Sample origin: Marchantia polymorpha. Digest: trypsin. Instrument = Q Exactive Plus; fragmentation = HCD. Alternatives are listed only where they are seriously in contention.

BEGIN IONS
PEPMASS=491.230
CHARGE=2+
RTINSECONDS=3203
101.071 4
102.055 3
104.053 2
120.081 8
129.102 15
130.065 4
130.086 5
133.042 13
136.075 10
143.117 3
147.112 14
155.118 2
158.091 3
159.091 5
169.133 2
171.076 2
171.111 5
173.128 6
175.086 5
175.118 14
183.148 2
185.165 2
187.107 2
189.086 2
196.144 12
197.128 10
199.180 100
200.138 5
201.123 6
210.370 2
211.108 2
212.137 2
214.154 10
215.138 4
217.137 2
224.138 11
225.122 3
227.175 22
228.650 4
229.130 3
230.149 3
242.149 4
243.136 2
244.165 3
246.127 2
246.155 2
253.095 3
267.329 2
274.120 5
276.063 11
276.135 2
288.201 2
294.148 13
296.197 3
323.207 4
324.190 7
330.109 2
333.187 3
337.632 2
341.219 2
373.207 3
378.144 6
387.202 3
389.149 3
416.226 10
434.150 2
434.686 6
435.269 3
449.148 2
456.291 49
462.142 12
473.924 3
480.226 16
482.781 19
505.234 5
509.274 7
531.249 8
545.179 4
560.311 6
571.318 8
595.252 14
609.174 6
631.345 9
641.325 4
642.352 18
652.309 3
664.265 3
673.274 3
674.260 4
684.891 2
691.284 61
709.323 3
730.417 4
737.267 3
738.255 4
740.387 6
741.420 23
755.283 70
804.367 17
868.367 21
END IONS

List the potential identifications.
LLC[Carbamidomethyl]DWM[Oxidation]K
P(correct): 99%

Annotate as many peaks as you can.
  104.053 immonium M
  129.102 y1-H2O+
  130.086 y1-NH3+
  133.042 immonium C(cam)
  147.112 y1+
  159.091 immonium W
  199.180 a2+
  227.175 b2+
  230.149 y2-CH4SO+
  276.135 y2-H2O+
  294.148 y2+
  378.144 y5++
  387.202 b3+
  389.149 internal LC[Carbamidomethyl]D
  416.226 y3-CH4SO+
  434.686 y6++
  449.148 internal DWM[Oxidation]
  462.142 internal C[Carbamidomethyl]DW
  480.226 y3+
  595.252 y4+
  609.174 internal C[Carbamidomethyl]DWM[Oxidation]
  691.284 y5-CH4SO+
  737.267 y5-H2O+
  738.255 y5-NH3+
  755.283 y5+
  804.367 y6-CH4SO+
  868.367 y6+
Probable second peptide in the scan: QLVADPIAR, 2+, precursor 491.79. Ions: y1+ 175.118, b2+ 242.149, y2+ 246.155, b3+ 341.219, y4+ 456.291, y5+ 571.318, y6+ 642.352, y7+ 741.420